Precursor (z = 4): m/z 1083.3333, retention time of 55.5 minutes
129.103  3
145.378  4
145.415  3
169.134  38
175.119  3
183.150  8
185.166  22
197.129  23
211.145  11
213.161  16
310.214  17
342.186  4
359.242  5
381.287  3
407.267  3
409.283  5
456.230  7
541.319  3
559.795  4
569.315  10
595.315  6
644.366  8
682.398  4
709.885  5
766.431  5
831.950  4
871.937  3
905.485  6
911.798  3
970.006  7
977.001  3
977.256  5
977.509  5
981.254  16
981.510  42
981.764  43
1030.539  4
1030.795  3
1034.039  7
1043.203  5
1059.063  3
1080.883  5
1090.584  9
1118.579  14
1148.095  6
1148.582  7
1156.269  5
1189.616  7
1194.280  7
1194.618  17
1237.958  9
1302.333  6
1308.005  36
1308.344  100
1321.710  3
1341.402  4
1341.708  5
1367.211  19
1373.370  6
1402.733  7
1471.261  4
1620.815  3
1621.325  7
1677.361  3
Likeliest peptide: VLPVPLMNIINGGAHAPNNLDIQEFMIMPIGAATFRDALR
Chance of being right: 99%
PTMs: none
Formula: C194H313N53O53S3
Calculated monoisotopic mass: 4329.2588 Da
Precursor mass error: +10.4 ppm
Intensity explained: 60%
Bonds covered: 22 of 39
Taxon: Nitratidesulfovibrio vulgaris
Measured neutral mass: 4329.304 Da
Residues whose order the peaks leave open: V1-L2, P5-L6, N11-A14, P17-L20, P29-D37, A38-L39
Assigned peaks: 175.119: y1, 185.166: a2, 213.161: b2, 310.214: b3, 342.186: internal PLM, 359.242: y3, 381.287: a4, 407.267: internal LPVP, 409.283: b4, 456.230: internal PLMN, 569.315: internal PLMNI, 644.366: y12++, 682.398: internal PLMNII, 709.885: y13++, 766.431: y14++, 831.950: y15++, 905.485: y16++, 911.798: y24+++, 970.006: y17++, 1034.039: y18++, 1080.883: y30+++, 1090.584: y19++, 1118.579: y31+++, 1148.095: y20++, 1156.269: y32+++, 1194.280: y33+++, 1194.618: y33+++ iso1, 1237.958: y34+++, 1308.005: y36+++, 1308.344: y36+++ iso1, 1367.211: y24++, 1373.370: y38+++, 1402.733: y25++, 1471.261: y26++, 1620.815: y30++, 1621.325: y30++ iso1, 1677.361: y31++

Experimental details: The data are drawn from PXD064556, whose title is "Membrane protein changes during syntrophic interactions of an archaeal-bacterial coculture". Species listed for the study: Nitratidesulfovibrio vulgaris str. Hildenborough and Methanococcus maripaludis S2. Sample details: material: whole cells; medium: CCMA medium, anaerobic, 37 °C; time: stationary phase. Enzymatic digestion was performed using trypsin. The measurements used Orbitrap Exploris 480 as the mass spectrometer and HCD for fragmentation.